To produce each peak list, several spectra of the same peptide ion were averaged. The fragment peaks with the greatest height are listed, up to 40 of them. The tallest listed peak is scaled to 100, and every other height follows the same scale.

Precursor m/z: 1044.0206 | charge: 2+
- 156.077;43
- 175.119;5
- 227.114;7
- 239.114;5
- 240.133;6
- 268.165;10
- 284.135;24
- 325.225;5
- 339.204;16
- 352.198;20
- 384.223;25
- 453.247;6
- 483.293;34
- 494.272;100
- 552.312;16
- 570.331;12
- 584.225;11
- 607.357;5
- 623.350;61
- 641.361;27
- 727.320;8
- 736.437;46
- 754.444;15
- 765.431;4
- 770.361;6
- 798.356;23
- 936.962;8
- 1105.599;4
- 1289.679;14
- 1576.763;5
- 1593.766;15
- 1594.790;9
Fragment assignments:
mz,ion
156.08,y1+ +H
227.11,y2+ +A
284.14,y3+ +G
494.27,y5+ +PI
607.36,y6+ +I
765.43,y8+ +SA
1105.60,y12+
1289.68,y14+ +PS
936.96,y19++
352.20,b3+ +TIH
453.25,b4+ +T
727.32,b6+ +C(+57.02)N
798.36,b7+ +A
1593.77,b16+
770.36,a7+
239.11,int. HT
240.13,int. PAA
268.17,int. PIG
339.20,int. PIGA
1594.79,b16+ isotope
Match: TIHTC(+57.02)NAPSPAATSAIPIGAH (0.99)
PTMs: carbamidomethylation on C5 | Theoretical neutral mass: 2086.0266 Da | Matched intensity: 56% | Order not shown by the fragments: T1-I2, C5-N6, P8-S9, P10-T13, S14-A15, P17-I18

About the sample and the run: Sample origin: Escherichia coli. MS/MS fragmentation: HCD.